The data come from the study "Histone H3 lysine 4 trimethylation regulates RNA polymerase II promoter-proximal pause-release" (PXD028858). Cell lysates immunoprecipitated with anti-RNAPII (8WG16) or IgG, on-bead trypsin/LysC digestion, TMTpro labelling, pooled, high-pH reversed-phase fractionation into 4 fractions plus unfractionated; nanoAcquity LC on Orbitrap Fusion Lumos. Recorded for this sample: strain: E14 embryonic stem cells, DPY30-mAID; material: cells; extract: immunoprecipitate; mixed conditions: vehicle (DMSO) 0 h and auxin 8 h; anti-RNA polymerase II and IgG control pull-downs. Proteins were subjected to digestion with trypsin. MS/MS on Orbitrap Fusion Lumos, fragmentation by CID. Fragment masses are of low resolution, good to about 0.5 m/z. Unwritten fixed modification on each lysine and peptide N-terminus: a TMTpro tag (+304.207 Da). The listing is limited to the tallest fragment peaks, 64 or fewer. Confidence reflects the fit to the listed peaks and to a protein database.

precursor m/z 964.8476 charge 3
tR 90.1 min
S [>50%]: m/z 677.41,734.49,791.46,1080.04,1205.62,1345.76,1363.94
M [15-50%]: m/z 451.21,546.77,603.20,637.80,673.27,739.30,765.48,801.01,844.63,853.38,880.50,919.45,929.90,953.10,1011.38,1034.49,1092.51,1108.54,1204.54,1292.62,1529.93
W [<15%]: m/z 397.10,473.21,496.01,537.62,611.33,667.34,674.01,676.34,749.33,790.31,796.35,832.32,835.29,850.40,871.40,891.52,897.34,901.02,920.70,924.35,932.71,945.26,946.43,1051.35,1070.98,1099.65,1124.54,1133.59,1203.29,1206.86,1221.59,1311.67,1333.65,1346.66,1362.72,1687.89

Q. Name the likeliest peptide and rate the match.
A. EVSETLEISAPVEAVDQGGPEK, probability 0.99

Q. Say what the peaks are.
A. 451.21 = y1 | 677.41 = y3 | 734.49 = y4 | 791.46 = y5 | 919.45 = y6 | 1034.49 = y7 | 1133.59 = y8 | 1204.54 = y9 | 1333.65 = y10 | 667.34 = y10^2+ | 1529.93 = y12 | 765.48 = y12^2+ | 801.01 = y13^2+ | 1687.89 = y14 | 844.63 = y14^2+ | 901.02 = y15^2+ | 749.33 = b4 | 850.40 = b5 | 1092.51 = b7 | 546.77 = b7^2+ | 1205.62 = b8 | 1292.62 = b9 | 880.50 = b14^2+ | 929.90 = b15^2+ | 1080.04 = b18^2+ | 1108.54 = b19^2+ | 832.32 = b5-H2O | 1345.76 = b10-H2O | 871.40 = b14-H2O^2+ | 1070.98 = b18-H2O^2+ | 1099.65 = b19-H2O^2+ | 1346.66 = b10-H2O M+1